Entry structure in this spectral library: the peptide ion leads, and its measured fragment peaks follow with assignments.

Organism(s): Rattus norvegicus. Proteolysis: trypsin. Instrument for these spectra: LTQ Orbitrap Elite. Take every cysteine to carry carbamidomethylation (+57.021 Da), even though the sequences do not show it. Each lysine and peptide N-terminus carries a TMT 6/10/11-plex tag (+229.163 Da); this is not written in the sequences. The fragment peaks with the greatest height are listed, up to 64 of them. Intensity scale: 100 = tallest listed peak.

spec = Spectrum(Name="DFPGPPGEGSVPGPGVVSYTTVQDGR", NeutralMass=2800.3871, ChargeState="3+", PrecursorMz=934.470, peaks={
    646.34: (100, "b_4"),
    1026.49: (56, "y_9"),
    1532.82: 55,
    232.14: (40, "y_2"),
    492.27: (39, "b_2"),
    1125.56: (37, "y_10"),
    155.08: (30, "PG internal"),
    1170.59: 28,
    1152.56: (25, "b_10-H2O"),
    380.23: 24,
    309.16: (24, "GPPG internal"),
    1027.51: 23,
    766.89: (21, "y_15 2+"),
    1171.57: 21,
    408.22: (20, "PGPGV internal"),
    776.39: (20, "y_7"),
    1126.58: 19,
    1270.64: 17,
    939.45: (16, "y_8"),
    1378.70: (16, "y_13"),
    254.15: (15, "VPG internal"),
    1269.66: 14,
    230.17: (14, "intact tag"),
    372.20: 14,
    429.09: 14,
    1241.66: 13,
    475.23: (13, "y_4"),
    1142.60: 12,
    1083.56: 12,
    1435.75: 11,
    767.40: 11,
    1153.58: 10,
    1224.66: 10,
    743.40: (10, "b_5"),
    589.32: (10, "b_3"),
    345.20: (10, "b_1"),
    381.18: (9, "PPGE internal"),
    1282.67: 9,
    1379.74: 8,
    1281.67: 8,
    212.10: (8, "GPG internal"),
    341.15: (8, "PGEG internal"),
    507.22: 8,
    689.86: (8, "y_13 2+"),
    561.27: 7,
    252.13: (7, "PGP internal"),
    102.07: 7,
    382.25: 7,
    102.09: 7,
    508.30: 7,
    507.30: (7, "PGPGVV internal"),
    940.47: 7,
    283.18: 7,
    323.67: 7,
    596.31: 7,
    758.40: 6,
    479.30: 6,
    675.35: (6, "y_6"),
    969.14: 6,
    1948.51: 6,
    897.48: (6, "b_7"),
    515.02: 6,
    353.22: (6, "PGVV internal"),
    226.16: 5
})
Estimated confidence: 99%

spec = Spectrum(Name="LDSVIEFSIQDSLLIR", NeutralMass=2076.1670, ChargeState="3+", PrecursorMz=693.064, peaks={
    120.08: (100, "immonium F"),
    644.38: (98, "b_4"),
    886.51: (81, "b_6"),
    757.47: (63, "b_5"),
    844.49: (52, "y_7"),
    545.31: (49, "b_3"),
    601.40: (46, "y_5"),
    716.43: (43, "y_6"),
    175.12: (43, "y_1"),
    230.17: (34, "intact tag"),
    1044.63: 28,
    616.39: (26, "a_4"),
    102.05: (23, "immonium E"),
    957.57: (23, "y_8"),
    173.13: 23,
    458.28: (22, "b_2"),
    429.09: 20,
    887.53: 20,
    1102.62: 19,
    229.15: 18,
    136.08: 18,
    1120.64: 17,
    288.20: (16, "y_2"),
    138.09: 16,
    376.28: 15,
    827.47: 15,
    112.08: 15,
    699.50: 14,
    1413.86: 14,
    845.50: 13,
    110.07: 13,
    243.13: (12, "IE internal"),
    1191.70: 12,
    838.47: 12,
    1033.59: 12,
    164.11: 12,
    1117.38: 11,
    183.15: 11,
    1100.58: 11,
    502.32: 11,
    346.14: 11,
    101.07: (11, "immonium Q"),
    425.93: 10,
    535.35: 10,
    190.12: 10,
    858.54: 10,
    102.14: 10,
    168.85: 10,
    563.34: 10,
    249.12: 10,
    1151.44: 10,
    549.29: 10,
    1149.74: 10,
    859.79: 10,
    958.59: 10,
    1398.64: 9,
    532.33: 9,
    643.39: 9,
    994.77: 9,
    456.62: 9,
    248.18: 9,
    640.11: 9,
    699.04: 9,
    242.15: (9, "IQ internal")
})
Estimated confidence: 99%

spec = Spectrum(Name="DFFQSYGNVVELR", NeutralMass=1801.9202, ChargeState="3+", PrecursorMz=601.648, peaks={
    120.08: (100, "immonium F"),
    136.08: (95, "immonium Y"),
    492.27: (93, "b_2"),
    594.38: 90,
    329.24: 79,
    175.12: (77, "y_1"),
    786.45: (65, "y_7"),
    639.33: (62, "b_3"),
    657.38: 52,
    516.31: (50, "y_4"),
    230.17: (42, "intact tag"),
    767.39: (38, "b_4"),
    345.20: (36, "b_1"),
    288.20: (35, "y_2"),
    430.25: 31,
    703.37: 29,
    611.34: (29, "a_3"),
    101.07: (28, "immonium Q"),
    851.44: 27,
    836.41: (26, "b_5-H2O"),
    854.42: (24, "b_5"),
    707.47: 22,
    543.34: 21,
    850.44: 21,
    1036.54: (20, "y_9"),
    615.38: (20, "y_5"),
    376.28: 18,
    132.08: 16,
    158.09: (15, "y_1-NH3"),
    949.52: 15,
    464.27: (15, "a_2"),
    229.12: (15, "VE internal"),
    198.09: 15,
    301.24: 15,
    566.39: 14,
    474.27: 14,
    228.13: 14,
    656.37: 14,
    756.45: 13,
    266.15: 13,
    271.14: (13, "GNV internal"),
    729.43: 13,
    769.43: (12, "y_7-NH3"),
    826.44: 12,
    271.18: (12, "y_2-NH3"),
    172.07: (12, "GN internal"),
    417.25: (12, "y_3"),
    429.09: 11,
    223.11: 10,
    213.65: 10,
    301.15: 10,
    186.12: 10,
    240.10: 10,
    379.24: 10,
    243.11: 10,
    110.07: 10,
    916.52: 9,
    788.45: 9,
    603.33: 9,
    739.41: 9,
    855.44: 9,
    426.29: 9,
    102.05: (9, "immonium E"),
    226.08: 9
})
Estimated confidence: 99%

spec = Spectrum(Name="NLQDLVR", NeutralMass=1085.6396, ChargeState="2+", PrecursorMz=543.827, peaks={
    700.38: (100, "b_4"),
    175.12: (85, "y_1"),
    387.27: (58, "y_3"),
    230.17: (47, "intact tag"),
    931.53: 42,
    929.52: 38,
    928.52: 29,
    813.47: (27, "b_5"),
    344.21: (24, "b_1"),
    457.30: (18, "b_2"),
    158.09: (15, "y_1-NH3"),
    376.28: 14,
    257.16: (12, "y_2-NH3"),
    585.35: (11, "b_3"),
    857.48: 10,
    743.44: (9, "y_6"),
    637.32: 7,
    683.36: (7, "b_4-NH3"),
    474.32: 7,
    112.09: (7, "immonium R-NH3"),
    535.31: (7, "parent-NH3 2+"),
    116.07: 6,
    429.30: (6, "a_2"),
    630.36: (6, "y_5"),
    929.43: 6,
    274.19: (6, "y_2"),
    316.22: (6, "a_1"),
    357.18: (6, "LQD internal"),
    506.28: 5,
    188.16: 5,
    927.42: 5,
    110.07: 5,
    912.55: 5,
    248.18: 5,
    343.25: 5,
    914.50: 4,
    185.16: (4, "LV-CO internal"),
    176.16: 4,
    628.40: 4,
    926.42: 4,
    911.49: 4,
    502.30: (4, "y_4"),
    699.38: 4,
    750.41: 4,
    120.08: 4,
    115.09: 4,
    142.10: 4,
    318.12: 4,
    293.18: 4,
    726.34: 3,
    213.16: (3, "LV internal"),
    247.20: 3,
    136.08: 3,
    133.04: 3,
    112.08: 3,
    333.67: 3,
    430.29: 3,
    359.21: 3,
    785.47: (3, "a_5"),
    370.25: (3, "y_3-NH3"),
    183.15: 3,
    840.46: 3,
    447.31: 3,
    350.70: 3
})
Estimated confidence: 99%